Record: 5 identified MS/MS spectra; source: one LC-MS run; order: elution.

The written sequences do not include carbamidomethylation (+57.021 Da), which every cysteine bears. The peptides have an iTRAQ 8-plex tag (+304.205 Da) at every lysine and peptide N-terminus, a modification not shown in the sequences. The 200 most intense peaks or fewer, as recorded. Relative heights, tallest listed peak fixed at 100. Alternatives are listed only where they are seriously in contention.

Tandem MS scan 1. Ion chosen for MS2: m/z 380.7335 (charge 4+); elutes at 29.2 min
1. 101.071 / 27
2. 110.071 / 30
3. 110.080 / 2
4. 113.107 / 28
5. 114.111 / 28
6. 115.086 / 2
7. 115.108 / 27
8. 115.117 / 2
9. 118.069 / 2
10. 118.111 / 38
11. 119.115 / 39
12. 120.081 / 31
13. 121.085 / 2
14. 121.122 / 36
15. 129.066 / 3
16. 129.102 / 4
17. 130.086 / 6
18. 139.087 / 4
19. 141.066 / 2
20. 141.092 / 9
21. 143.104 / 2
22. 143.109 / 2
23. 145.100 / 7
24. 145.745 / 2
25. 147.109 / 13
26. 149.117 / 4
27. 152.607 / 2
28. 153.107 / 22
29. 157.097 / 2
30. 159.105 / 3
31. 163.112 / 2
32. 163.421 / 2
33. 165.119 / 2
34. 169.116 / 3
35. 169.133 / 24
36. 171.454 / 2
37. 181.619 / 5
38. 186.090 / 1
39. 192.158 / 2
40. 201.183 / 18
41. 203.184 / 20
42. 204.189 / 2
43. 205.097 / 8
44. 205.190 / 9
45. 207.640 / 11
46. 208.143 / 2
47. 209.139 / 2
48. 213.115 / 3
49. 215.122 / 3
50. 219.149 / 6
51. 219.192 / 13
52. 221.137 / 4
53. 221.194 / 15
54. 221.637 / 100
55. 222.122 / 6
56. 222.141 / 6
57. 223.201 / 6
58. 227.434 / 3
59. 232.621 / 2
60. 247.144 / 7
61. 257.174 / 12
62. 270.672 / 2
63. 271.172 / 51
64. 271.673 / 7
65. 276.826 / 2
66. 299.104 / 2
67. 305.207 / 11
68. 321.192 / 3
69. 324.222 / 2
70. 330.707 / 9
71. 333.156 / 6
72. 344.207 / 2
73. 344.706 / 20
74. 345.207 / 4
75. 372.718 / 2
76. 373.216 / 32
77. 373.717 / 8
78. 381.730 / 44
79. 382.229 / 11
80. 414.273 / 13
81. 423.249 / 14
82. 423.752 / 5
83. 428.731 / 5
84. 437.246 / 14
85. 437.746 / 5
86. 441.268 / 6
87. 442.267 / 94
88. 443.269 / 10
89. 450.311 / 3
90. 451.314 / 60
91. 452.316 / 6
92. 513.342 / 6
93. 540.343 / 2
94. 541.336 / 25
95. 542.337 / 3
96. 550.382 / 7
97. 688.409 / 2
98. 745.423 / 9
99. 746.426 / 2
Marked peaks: 101.071 is imm. Q | 110.071 is imm. H | 113.107 is tag reporter | 114.111 is tag reporter | 115.108 is tag reporter | 115.117 is tag reporter | 118.111 is tag reporter | 119.115 is tag reporter | 121.122 is tag reporter | 205.097 is int. FG | 219.149 is int. VF-CO | 221.637 is b1 2+ | 222.141 is b1 2+ iso1 | 247.144 is int. VF | 271.172 is b2 2+ | 271.673 is b2 2+ iso1 | 324.222 is y3 2+ | 333.156 is int. FGQ | 344.706 is b3 2+ | 345.207 is b3 2+ iso1 | 373.216 is b4 2+ | 373.717 is b4 2+ iso1 | 414.273 is a1 | 428.731 is b5-NH3 2+ | 437.246 is b5 2+ | 437.746 is b5 2+ iso1 | 442.267 is b1 | 443.269 is b1 iso1 | 451.314 is y1 | 452.316 is y1 iso1 | 513.342 is a2 | 541.336 is b2 | 542.337 is b2 iso1 | 550.382 is y2 | 688.409 is b3 | 745.423 is b4 | 746.426 is b4 iso1
Ranking:
1. HVFGQPVK (prob. 0.99)
Backbone bonds with an ion: 7 of 7
Source protein: Coronin (CORO1B, A0A452F0Q2)

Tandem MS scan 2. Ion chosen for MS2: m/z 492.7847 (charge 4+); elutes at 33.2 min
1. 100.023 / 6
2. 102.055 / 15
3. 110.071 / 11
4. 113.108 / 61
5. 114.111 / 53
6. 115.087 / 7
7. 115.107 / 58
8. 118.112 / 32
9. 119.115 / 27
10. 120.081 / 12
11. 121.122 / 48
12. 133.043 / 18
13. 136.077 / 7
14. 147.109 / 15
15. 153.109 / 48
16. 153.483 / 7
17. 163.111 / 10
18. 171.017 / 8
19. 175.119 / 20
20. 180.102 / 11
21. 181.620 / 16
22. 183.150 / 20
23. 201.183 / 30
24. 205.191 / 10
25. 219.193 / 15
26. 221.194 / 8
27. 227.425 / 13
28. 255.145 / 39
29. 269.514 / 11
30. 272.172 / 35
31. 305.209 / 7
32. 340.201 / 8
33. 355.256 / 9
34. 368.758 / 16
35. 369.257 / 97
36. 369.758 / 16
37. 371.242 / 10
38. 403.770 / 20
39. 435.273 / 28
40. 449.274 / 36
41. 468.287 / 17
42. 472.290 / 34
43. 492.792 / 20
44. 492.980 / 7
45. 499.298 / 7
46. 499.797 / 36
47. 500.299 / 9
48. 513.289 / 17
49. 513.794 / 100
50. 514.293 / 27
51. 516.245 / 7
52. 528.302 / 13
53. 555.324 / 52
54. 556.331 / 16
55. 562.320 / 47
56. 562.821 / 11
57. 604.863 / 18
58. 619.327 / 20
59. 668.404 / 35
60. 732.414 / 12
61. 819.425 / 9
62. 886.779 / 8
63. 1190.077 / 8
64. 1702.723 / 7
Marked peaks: 102.055 is imm. E | 113.108 is tag reporter | 114.111 is tag reporter | 115.107 is tag reporter | 118.112 is tag reporter | 119.115 is tag reporter | 121.122 is tag reporter | 133.043 is imm. C(cam) | 175.119 is y1 | 255.145 is y2-NH3 | 272.172 is y2 | 369.257 is b1 2+ | 369.758 is b1 2+ iso1 | 371.242 is y3 | 449.274 is b2 2+ | 472.290 is y4 | 513.794 is b3 2+ | 514.293 is b3 2+ iso1 | 555.324 is y5-CH4SO | 556.331 is y5-CH4SO iso1 | 562.320 is b4 2+ | 562.821 is b4 2+ iso1 | 619.327 is y5 | 732.414 is y6
Ranking:
1. KCEPIIM(+15.99)TVPR (prob. 0.99)
Backbone bonds with an ion: 10 of 10

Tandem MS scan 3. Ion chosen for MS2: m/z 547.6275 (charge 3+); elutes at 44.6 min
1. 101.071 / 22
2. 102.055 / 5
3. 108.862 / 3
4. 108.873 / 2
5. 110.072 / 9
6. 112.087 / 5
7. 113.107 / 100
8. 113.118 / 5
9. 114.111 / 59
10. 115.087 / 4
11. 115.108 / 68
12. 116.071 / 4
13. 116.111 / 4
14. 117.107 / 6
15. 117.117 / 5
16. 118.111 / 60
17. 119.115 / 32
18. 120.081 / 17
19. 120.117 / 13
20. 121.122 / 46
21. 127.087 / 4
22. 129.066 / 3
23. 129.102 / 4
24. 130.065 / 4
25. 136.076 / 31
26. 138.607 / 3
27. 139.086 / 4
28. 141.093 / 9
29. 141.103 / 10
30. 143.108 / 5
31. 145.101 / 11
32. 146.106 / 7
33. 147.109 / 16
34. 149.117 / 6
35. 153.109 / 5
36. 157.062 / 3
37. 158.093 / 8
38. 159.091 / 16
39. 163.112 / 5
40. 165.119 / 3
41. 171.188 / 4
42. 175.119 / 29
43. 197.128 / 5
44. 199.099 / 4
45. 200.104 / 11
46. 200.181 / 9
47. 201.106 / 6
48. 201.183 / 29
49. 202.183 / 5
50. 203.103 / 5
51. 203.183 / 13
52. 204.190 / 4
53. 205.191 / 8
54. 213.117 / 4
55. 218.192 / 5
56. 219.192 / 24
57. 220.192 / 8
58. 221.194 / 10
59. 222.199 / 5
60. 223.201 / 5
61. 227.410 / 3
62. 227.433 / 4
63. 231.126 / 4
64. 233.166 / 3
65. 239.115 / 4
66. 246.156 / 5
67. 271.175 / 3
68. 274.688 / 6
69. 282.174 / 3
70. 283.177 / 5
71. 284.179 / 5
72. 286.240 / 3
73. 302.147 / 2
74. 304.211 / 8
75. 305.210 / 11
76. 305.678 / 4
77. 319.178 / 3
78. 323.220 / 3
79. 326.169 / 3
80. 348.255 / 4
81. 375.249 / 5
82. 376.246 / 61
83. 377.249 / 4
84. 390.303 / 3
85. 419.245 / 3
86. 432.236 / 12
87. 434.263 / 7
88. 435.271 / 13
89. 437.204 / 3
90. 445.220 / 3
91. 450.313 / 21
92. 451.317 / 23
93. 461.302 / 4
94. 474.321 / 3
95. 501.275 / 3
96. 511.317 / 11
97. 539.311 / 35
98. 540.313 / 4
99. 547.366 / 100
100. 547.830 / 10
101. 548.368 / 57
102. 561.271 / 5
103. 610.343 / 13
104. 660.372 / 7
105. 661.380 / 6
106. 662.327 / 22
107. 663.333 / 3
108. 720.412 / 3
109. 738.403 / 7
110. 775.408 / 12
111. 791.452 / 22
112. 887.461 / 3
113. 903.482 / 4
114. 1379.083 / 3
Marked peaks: 101.071 is imm. Q | 102.055 is imm. E | 112.087 is imm. R-NH3 | 113.107 is tag reporter | 113.118 is tag reporter | 114.111 is tag reporter | 115.108 is tag reporter | 116.111 is tag reporter | 117.107 is tag reporter | 117.117 is tag reporter | 118.111 is tag reporter | 119.115 is tag reporter | 120.117 is tag reporter | 121.122 is tag reporter | 136.076 is imm. Y | 158.093 is y1-NH3 | 159.091 is imm. W | 175.119 is y1 | 246.156 is y2 | 305.210 is cleaved tag | 348.255 is a1 | 376.246 is b1 | 377.249 is b1 iso1 | 432.236 is y3 | 511.317 is a2 | 539.311 is b2 | 540.313 is b2 iso1 | 561.271 is y4 | 610.343 is b3 | 662.327 is y5 | 663.333 is y5 iso1 | 720.412 is b4-H2O | 738.403 is b4 | 775.408 is y6 | 903.482 is y7
Ranking:
1. AYAQQLTEWAR (prob. 0.99)
Backbone bonds with an ion: 10 of 10

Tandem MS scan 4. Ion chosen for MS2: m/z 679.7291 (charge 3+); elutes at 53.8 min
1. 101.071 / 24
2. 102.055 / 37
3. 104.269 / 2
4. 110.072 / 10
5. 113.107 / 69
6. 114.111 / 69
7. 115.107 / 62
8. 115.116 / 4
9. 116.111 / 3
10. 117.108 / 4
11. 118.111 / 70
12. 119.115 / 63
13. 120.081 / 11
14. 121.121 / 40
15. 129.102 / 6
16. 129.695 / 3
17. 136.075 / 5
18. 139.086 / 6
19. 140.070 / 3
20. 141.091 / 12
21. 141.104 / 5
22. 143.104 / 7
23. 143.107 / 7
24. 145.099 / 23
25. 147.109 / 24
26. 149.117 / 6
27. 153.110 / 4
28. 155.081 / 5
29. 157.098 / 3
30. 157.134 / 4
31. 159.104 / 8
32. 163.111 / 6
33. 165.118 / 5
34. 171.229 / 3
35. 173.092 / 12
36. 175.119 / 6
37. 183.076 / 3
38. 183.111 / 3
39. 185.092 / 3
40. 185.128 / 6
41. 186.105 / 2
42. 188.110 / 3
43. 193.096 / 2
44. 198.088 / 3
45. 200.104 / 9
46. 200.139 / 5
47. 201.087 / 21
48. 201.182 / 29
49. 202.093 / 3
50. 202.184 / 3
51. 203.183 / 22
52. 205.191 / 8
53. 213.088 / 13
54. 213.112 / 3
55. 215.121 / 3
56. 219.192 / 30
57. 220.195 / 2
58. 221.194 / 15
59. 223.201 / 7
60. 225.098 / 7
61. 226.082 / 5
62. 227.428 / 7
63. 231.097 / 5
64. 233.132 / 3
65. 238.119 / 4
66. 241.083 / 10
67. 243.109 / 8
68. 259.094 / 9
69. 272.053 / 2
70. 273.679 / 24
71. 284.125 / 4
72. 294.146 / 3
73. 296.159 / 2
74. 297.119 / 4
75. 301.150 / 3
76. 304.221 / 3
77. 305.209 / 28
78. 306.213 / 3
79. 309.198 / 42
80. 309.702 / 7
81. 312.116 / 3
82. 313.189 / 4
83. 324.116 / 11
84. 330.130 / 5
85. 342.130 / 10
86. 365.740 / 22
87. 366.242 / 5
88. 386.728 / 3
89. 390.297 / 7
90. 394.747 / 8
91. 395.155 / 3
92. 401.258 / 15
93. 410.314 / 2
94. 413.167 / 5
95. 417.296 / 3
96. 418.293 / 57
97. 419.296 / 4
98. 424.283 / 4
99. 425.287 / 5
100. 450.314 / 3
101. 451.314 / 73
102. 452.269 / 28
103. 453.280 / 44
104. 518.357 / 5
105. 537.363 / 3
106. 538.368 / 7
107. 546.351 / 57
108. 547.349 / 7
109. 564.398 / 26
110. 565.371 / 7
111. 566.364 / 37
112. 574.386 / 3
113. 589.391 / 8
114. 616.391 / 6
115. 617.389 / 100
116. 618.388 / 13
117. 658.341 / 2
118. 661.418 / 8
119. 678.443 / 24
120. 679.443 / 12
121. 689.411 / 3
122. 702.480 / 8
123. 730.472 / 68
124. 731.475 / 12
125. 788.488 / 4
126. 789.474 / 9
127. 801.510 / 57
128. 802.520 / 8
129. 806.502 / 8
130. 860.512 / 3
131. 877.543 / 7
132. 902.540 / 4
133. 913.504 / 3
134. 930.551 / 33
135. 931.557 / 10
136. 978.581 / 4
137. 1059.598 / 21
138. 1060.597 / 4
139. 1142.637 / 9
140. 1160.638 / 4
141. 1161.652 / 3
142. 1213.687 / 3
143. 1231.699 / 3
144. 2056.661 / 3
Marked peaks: 101.071 is imm. Q | 102.055 is imm. E | 113.107 is tag reporter | 114.111 is tag reporter | 115.107 is tag reporter | 115.116 is tag reporter | 116.111 is tag reporter | 117.108 is tag reporter | 118.111 is tag reporter | 119.115 is tag reporter | 121.121 is tag reporter | 155.081 is int. TA-H2O | 157.134 is int. AL-CO | 173.092 is int. TA | 183.076 is int. AE-H2O | 185.128 is int. AL | 200.104 is int. QA | 201.087 is int. AE | 202.093 is int. AE iso1 | 213.088 is int. ET-H2O | 231.097 is int. ET | 243.109 is int. QN | 301.150 is int. TAQ | 305.209 is cleaved tag | 306.213 is cleaved tag iso1 | 312.116 is int. AEE-H2O | 330.130 is int. AEE | 390.297 is a1 | 418.293 is b1 | 419.296 is b1 iso1 | 451.314 is y1 | 518.357 is a2 | 546.351 is b2 | 564.398 is y2 | 589.391 is a3 | 617.389 is b3 | 618.388 is b3 iso1 | 661.418 is y3-NH3 | 702.480 is a4 | 730.472 is b4 | 731.475 is b4 iso1 | 788.488 is y4-H2O | 789.474 is y4-NH3 | 801.510 is b5 | 802.520 is b5 iso1 | 806.502 is y4 | 860.512 is y5-NH3 | 877.543 is y5 | 930.551 is b6 | 931.557 is b6 iso1 | 978.581 is y6 | 1059.598 is b7 | 1060.597 is b7 iso1 | 1142.637 is b8-H2O | 1160.638 is b8 | 1161.652 is b8 iso1
Ranking:
1. IQALAEETAQNLK (prob. 0.99)
Backbone bonds with an ion: 11 of 12

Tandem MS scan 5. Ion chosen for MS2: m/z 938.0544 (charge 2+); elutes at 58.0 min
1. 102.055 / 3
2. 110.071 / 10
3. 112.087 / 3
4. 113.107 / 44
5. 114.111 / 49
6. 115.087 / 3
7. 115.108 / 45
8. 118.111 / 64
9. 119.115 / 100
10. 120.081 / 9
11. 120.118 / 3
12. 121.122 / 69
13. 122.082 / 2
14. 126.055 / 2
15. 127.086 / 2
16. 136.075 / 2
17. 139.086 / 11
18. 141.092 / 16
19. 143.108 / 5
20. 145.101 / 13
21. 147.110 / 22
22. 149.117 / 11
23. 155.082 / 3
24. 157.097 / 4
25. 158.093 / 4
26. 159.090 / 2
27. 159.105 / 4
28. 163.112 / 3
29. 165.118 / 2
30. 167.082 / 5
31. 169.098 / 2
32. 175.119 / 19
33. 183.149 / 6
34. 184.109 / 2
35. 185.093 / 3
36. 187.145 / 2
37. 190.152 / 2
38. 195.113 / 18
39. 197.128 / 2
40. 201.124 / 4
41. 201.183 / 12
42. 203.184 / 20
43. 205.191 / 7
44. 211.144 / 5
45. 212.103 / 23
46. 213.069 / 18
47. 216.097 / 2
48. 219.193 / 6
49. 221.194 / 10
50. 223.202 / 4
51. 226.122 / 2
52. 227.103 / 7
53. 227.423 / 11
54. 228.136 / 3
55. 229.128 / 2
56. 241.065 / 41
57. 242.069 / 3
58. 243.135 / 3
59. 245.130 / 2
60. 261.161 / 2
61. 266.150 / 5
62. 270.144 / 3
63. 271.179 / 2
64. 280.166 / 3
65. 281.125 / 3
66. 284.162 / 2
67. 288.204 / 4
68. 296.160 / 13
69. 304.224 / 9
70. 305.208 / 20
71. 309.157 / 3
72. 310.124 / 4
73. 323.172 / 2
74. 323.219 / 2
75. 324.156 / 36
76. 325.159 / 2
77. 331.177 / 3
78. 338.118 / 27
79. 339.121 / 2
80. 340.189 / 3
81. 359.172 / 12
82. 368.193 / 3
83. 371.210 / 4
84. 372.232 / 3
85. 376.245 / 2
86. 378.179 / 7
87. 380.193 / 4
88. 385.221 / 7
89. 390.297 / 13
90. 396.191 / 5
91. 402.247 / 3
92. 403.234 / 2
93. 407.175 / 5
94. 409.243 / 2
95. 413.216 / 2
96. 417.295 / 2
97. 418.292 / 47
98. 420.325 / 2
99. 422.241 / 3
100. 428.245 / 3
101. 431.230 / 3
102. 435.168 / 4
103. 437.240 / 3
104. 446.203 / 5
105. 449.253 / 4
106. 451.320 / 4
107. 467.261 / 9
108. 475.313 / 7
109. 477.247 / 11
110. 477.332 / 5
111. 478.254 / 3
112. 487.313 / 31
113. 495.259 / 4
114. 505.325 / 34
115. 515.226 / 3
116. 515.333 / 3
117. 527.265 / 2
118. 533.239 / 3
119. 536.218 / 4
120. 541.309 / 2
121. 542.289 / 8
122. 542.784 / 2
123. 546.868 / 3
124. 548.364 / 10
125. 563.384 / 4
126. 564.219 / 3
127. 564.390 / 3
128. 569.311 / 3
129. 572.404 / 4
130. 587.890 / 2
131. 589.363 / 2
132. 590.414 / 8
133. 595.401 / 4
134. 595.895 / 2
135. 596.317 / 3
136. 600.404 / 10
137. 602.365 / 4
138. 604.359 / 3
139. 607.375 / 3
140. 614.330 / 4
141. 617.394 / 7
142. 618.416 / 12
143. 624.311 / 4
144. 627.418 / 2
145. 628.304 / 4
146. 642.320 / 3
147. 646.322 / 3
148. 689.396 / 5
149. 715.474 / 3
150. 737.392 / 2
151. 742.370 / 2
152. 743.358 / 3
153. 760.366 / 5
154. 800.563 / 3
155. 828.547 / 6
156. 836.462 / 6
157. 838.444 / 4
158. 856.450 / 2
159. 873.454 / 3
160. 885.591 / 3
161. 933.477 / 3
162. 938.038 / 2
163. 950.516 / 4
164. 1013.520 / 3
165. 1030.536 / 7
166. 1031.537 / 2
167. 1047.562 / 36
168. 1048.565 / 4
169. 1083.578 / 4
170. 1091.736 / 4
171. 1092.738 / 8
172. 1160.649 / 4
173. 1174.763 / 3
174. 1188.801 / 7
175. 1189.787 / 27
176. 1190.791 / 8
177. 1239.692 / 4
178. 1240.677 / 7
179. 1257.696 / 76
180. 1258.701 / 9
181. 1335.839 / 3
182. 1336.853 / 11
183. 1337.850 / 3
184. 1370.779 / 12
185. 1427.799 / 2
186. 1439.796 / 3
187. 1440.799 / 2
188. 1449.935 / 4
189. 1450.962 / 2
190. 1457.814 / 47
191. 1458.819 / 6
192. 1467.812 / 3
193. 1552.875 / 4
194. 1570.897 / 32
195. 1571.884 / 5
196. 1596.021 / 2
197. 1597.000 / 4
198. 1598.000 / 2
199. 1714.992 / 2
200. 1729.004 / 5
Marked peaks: 112.087 is imm. R-NH3 | 113.107 is tag reporter | 114.111 is tag reporter | 115.108 is tag reporter | 118.111 is tag reporter | 119.115 is tag reporter | 120.118 is tag reporter | 121.122 is tag reporter | 158.093 is y1-NH3 | 175.119 is y1 | 183.149 is int. LP-CO | 184.109 is int. PN-CO | 201.124 is int. SL | 211.144 is int. LP | 212.103 is int. PN | 228.136 is int. LN | 271.179 is y2-NH3 | 288.204 is y2 | 359.172 is int. PNF | 385.221 is y3-NH3 | 390.297 is a1 | 402.247 is y3 | 418.292 is b1 | 422.241 is int. PLPN | 446.203 is int. PNFS | 477.332 is a2 | 487.313 is b2-H2O | 505.325 is b2 | 515.333 is y4 | 533.239 is int. PNFSS | 569.311 is int. PLPNF | 590.414 is a3 | 600.404 is b3-H2O | 602.365 is y5 | 618.416 is b3 | 646.322 is int. PNFSSL | 689.396 is y6 | 715.474 is b4 | 828.547 is b5 | 836.462 is y7 | 933.477 is y8-NH3 | 950.516 is y8 | 1030.536 is y9-NH3 | 1031.537 is y9-NH3 iso1 | 1047.562 is y9 | 1048.565 is y9 iso1 | 1160.649 is y10 | 1239.692 is y11-H2O | 1240.677 is y11-NH3 | 1257.696 is y11 | 1258.701 is y11 iso1 | 1370.779 is y12 | 1439.796 is y13-H2O | 1440.799 is y13-H2O iso1 | 1457.814 is y13 | 1458.819 is y13 iso1 | 1570.897 is b12-NH3
Ranking:
1. ISLPLPNFSSLNLR (prob. 0.99)
Backbone bonds with an ion: 13 of 13
Source protein: Vimentin (VIM, A0A8C2RX05)

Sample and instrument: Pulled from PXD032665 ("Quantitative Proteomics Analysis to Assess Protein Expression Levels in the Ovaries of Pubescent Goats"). The biological source of the sample is Capra hircus. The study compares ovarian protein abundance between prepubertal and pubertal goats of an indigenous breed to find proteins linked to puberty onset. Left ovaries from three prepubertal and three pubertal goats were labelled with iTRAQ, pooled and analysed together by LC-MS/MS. The sample: strain: Anhui white goat; material: ovary; itraq mix: prepubertal and pubertal ovaries. Enzyme: trypsin. Acquisition instrument: Q Exactive HF.